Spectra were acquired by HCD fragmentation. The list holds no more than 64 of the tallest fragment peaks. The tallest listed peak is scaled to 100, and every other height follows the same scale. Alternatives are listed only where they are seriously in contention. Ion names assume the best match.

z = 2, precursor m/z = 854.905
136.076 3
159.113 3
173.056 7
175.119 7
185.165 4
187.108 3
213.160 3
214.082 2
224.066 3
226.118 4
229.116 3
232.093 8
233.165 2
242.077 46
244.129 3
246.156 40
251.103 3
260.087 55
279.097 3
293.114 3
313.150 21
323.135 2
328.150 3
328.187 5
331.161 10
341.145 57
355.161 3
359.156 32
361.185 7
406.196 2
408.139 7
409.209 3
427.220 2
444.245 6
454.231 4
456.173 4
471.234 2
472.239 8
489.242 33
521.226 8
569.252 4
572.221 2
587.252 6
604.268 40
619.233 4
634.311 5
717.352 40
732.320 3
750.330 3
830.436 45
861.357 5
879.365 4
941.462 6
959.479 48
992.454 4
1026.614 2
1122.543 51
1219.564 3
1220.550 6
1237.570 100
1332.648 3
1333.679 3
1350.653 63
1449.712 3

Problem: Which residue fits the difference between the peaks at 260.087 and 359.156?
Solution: They sit 99.069 apart, and that matches valine (V) (residue mass 99.068).

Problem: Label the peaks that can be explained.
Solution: imm Y 136.076; int(SV-CO) 159.113; b2 173.056; y1 175.119; int(VI-CO) 185.165; int(SV) 187.108; int(VI) 213.160; int(GSV-H2O) 226.118; int(ID) 229.116; a3 232.093; b3-H2O 242.077; int(GSV) 244.129; y2 246.156; int(DY-CO) 251.103; b3 260.087; int(DY) 279.097; int(YE) 293.114; int(VID) 328.187; a4 331.161; b4-H2O 341.145; b4 359.156; y3 361.185; int(YEL) 406.196; int(DYE) 408.139; a5 444.245; b5-H2O 454.231; y4-H2O 471.234; b5 472.239; y4 489.242; int(IDYE) 521.226; b6-H2O 569.252; y5 604.268; y6 717.352; b7-H2O 732.320; b7 750.330; y7 830.436; b8-H2O 861.357; b8 879.365; y8-H2O 941.462; y8 959.479; b9 992.454; y9 1122.543; y10-H2O 1219.564; y10 1237.570; y11-H2O 1332.648; y11 1350.653; y12 1449.712

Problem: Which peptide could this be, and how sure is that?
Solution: DGSVIDYELIDQDAR
Confidence: 99%
Also possible: none in contention